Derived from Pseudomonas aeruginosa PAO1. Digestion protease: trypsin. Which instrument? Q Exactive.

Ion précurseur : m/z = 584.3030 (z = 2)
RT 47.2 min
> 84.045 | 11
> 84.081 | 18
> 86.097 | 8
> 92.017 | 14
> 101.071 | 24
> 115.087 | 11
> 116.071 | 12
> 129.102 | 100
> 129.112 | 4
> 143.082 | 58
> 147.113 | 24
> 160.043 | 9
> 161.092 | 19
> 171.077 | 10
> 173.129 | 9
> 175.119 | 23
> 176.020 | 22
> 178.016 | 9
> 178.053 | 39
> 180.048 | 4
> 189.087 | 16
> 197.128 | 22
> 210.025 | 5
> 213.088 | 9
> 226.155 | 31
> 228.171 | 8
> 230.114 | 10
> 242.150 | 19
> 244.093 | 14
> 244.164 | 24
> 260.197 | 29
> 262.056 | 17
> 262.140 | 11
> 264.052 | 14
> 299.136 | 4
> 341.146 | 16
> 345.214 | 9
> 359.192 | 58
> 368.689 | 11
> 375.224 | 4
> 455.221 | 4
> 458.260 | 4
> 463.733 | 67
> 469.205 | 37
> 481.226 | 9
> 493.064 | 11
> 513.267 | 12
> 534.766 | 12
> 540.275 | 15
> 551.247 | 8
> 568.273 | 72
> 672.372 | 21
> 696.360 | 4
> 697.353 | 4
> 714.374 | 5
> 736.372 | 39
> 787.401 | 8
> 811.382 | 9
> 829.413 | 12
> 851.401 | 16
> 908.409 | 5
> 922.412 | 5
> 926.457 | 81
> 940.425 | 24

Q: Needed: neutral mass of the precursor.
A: 1166.591 Da = 2 × (m/z − 1.00728).

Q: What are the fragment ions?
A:
- y2+, 262.140
- y3+, 359.192
- y4+, 458.260
- y6+, 714.374
- y8+, 926.457
- y8++, 463.733
- y9++, 513.267
- b2+, 143.082
- b3+, 242.150
- y6-H2O+, 696.360
- y6-NH3+, 697.353
- y8-NH3++, 455.221
- y10-NH3++, 540.275
- a2+, 115.087
- internal PDQ, 341.146
- internal PDQQ, 469.205
- internal PDQQV, 568.273
- imm Q-NH3, 84.045
- imm K-NH3, 84.081
- imm Q, 101.071

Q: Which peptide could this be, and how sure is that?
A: AAVPDQQVPKD (99%)

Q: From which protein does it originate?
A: Erythrose-4-phosphate dehydrogenase (epd, Q9I5Y5), residues 343 to 353.

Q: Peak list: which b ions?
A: b2 and b3.

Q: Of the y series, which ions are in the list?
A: y2, y3, y4, y6, y8 and y9.

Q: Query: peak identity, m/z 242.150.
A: The m/z 242.150 peak is b3+, meaning the first 3 residues (AAV), charge 1+.